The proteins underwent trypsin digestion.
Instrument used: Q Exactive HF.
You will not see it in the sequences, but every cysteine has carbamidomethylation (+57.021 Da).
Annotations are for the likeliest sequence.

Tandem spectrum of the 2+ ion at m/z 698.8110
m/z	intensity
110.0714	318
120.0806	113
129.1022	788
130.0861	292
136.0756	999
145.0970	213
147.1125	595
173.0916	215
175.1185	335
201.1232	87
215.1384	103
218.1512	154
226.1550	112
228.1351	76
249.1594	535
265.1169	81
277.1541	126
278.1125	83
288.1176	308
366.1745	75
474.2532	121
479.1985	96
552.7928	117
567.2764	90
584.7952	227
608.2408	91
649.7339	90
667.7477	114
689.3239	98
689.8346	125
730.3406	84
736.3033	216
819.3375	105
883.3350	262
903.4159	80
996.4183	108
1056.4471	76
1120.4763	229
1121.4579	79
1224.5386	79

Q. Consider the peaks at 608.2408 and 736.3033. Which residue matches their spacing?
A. It works out to 128.0625, which fits glutamine (Q) (residue mass 128.0586).

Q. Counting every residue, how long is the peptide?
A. 12 residues.

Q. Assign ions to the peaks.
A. 175.1185 y1, 479.1985 y4, 608.2408 y5, 736.3033 y6, 883.3350 y7, 996.4183 y8, 1224.5386 y10, 173.0916 b2, 288.1176 b3, 819.3375 y7-CH4SO, 145.0970 a2

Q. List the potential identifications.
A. {"TADLLM[+15.9949]QESGCR": "99%"}

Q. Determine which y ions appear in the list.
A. y1, y4, y5, y6, y7, y8 and y10.

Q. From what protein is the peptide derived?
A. CTLH domain-containing protein (A0A7M7Q1A2), residues 89 to 100.

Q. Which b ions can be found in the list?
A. b2 and b3.